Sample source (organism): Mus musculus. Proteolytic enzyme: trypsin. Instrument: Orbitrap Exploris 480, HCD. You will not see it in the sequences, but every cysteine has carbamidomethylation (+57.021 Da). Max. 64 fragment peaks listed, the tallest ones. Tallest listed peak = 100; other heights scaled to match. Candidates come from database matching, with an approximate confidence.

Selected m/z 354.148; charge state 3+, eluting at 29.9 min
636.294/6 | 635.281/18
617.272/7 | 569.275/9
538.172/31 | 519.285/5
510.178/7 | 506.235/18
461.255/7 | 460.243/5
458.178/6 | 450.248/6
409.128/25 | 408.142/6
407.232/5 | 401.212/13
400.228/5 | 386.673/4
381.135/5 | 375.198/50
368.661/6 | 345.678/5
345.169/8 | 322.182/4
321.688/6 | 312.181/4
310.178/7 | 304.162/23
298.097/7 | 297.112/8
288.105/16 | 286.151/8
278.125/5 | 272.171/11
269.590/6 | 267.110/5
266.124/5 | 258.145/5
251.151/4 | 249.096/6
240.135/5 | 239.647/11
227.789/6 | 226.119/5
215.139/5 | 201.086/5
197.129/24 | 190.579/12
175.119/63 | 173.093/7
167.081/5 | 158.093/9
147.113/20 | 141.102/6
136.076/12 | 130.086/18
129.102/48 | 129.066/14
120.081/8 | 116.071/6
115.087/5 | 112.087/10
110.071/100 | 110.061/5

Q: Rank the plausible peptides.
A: QCHEMAER
How sure: 0.99

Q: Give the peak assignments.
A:
110.071 → H immonium
175.119 → y1
375.198 → y3
538.172 → b4-NH3
409.128 → b3-NH3
304.162 → y2
506.235 → y4
635.281 → y5
112.087 → R-NH3 immonium
158.093 → y1-NH3
286.151 → y2-H2O
617.272 → y5-H2O
298.097 → int CH
173.093 → int AE-CO
269.590 → b4-NH3²⁺
408.142 → b3-H2O
249.096 → int HE-H2O
458.178 → y7-NH3²⁺
201.086 → int AE
267.110 → int HE
386.673 → y6²⁺

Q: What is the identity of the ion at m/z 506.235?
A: m/z 506.235: y4, the last 4 residues (MAER), charge 1+.

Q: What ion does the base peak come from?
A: Identity of m/z 110.071: H immonium - the immonium ion of histidine.

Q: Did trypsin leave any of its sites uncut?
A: None.